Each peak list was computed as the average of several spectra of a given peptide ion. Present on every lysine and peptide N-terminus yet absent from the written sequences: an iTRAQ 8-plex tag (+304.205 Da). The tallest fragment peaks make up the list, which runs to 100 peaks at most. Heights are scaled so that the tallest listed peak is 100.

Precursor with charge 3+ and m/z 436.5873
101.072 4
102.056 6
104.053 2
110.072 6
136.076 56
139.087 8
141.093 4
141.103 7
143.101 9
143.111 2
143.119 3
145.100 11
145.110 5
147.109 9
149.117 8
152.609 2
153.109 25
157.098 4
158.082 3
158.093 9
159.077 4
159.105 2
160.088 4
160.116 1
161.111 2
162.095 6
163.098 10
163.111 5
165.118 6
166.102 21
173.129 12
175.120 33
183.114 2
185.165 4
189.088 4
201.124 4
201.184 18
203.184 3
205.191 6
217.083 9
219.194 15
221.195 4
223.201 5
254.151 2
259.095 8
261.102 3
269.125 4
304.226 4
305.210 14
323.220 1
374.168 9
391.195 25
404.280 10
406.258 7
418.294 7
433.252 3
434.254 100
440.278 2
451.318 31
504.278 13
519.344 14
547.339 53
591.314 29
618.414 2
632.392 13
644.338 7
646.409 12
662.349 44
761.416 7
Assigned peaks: y1 = 175.120 | y3 = 391.195 | y4 = 504.278 | y5 = 591.314 | y6 = 662.349 | y7 = 761.416 | b1 = 434.254 | b2 = 547.339 | b3 = 646.409 | y1-NH3 = 158.093 | y3-NH3 = 374.168 | y6-H2O = 644.338 | a1 = 406.258 | a2 = 519.344 | a3 = 618.414 | internal-AS = 159.077 | internal-SL-CO = 173.129 | internal-SL-H2O = 183.114 | internal-SE-CO = 189.088 | internal-SL = 201.124 | internal-SE = 217.083 | Imm-E = 102.056 | tag ion = 305.210
Interpretation: ELVASLSER
Estimated probability: 0.99
Calculated monoisotopic mass: 1306.7399 Da
Matched intensity: 53%
Bond coverage: 7 of 8
Protein: Uncharacterized protein YbeL (ybeL, P0AAT9)
Protein positions: 10-18
Taxon: Escherichia coli

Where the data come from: The sample comes from Escherichia coli. MS2 fragmentation method: HCD.